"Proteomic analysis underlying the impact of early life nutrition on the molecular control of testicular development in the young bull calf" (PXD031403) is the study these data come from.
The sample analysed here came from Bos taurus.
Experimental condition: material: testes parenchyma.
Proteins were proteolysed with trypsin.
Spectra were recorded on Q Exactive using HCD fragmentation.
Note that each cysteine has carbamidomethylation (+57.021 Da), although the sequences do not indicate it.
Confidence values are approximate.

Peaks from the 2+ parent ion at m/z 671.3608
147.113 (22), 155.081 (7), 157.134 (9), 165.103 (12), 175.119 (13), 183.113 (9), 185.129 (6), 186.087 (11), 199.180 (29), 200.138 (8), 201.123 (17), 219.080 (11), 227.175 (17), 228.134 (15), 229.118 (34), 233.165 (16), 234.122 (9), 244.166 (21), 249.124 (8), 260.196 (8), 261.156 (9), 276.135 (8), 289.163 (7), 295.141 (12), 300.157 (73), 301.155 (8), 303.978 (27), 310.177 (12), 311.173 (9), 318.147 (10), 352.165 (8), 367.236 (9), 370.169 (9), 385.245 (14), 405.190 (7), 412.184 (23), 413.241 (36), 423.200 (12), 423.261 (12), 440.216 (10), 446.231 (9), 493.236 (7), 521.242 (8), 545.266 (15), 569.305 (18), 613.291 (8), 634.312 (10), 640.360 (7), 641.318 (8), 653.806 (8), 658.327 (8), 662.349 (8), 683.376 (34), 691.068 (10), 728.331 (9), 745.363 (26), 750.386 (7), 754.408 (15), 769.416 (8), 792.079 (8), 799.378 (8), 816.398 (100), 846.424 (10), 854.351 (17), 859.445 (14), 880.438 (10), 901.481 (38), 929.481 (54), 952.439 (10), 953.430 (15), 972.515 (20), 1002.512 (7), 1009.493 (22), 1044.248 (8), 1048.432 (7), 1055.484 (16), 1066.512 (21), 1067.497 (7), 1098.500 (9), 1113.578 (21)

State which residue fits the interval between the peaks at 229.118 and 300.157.
Difference 71.039, in line with alanine (A) (residue mass 71.037).

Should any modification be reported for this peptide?
No modification to report.

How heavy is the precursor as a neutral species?
Using (m/z − 1.00728) × 2, the mass is 1340.707 Da.

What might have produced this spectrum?
LDALIANNANANK
Assignment confidence: secure, 99%

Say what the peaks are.
816.398 [y8]; 300.157 [b3]; 929.481 [y9]; 413.241 [b4]; 229.118 [b2]; 745.363 [y7]; 147.113 [y1]; 201.123 [a2]; 385.245 [a4]; 261.156 [y2]; 728.331 [y7-NH3]; 662.349 [prec-H2O^2]; 799.378 [y8-NH3]

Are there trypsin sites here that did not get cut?
None were missed.

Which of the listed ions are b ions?
b2, b3 and b4.

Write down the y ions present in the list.
y1, y2, y7, y8 and y9.